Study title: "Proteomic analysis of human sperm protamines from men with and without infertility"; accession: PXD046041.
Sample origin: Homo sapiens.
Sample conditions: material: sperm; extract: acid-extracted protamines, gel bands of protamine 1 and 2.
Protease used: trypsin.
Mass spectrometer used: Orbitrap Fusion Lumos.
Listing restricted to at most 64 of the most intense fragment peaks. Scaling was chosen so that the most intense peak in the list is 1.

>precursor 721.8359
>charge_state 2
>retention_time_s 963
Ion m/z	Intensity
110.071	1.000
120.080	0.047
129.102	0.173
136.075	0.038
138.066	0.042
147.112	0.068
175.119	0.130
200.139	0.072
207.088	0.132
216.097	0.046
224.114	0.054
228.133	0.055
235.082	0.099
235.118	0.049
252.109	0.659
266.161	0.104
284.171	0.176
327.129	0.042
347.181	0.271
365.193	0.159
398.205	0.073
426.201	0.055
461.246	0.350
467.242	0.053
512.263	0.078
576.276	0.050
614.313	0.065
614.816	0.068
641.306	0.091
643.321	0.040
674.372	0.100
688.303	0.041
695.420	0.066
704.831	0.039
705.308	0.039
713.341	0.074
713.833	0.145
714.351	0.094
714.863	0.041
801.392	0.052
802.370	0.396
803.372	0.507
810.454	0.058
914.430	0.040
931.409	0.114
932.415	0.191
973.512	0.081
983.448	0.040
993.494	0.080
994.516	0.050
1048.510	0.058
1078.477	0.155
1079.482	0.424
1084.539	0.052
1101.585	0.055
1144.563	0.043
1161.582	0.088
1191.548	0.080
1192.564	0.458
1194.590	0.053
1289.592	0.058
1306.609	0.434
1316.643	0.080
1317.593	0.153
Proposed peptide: HNLFEPEDTGQR, firm
Modifications: none; Elemental formula: C61H91N19O22; Calculated monoisotopic mass: 1441.6586 Da; Mass error: -0.9 ppm; Intensity explained: 44%; Bond coverage: 8 of 11; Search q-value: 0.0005; Protein match: Kallikrein-2 (KLK2, P20151); Organism: Homo sapiens; Observed mass: 1441.657 Da; Order not shown by the fragments: H1-N2, T9-Q11
Fragment annotation:
  175.119 y1
  461.246 y4
  576.276 y5
  705.308 y6
  802.370 y7
  931.409 y8
  1078.477 y9
  1191.548 y10
  252.109 b2
  365.193 b3
  512.263 b4
  641.306 b5
  235.082 b2-NH3
  347.181 b3-H2O
  224.114 a2
  200.139 int NL-CO
  228.133 int NL
  110.071 imm. H
  120.080 imm. F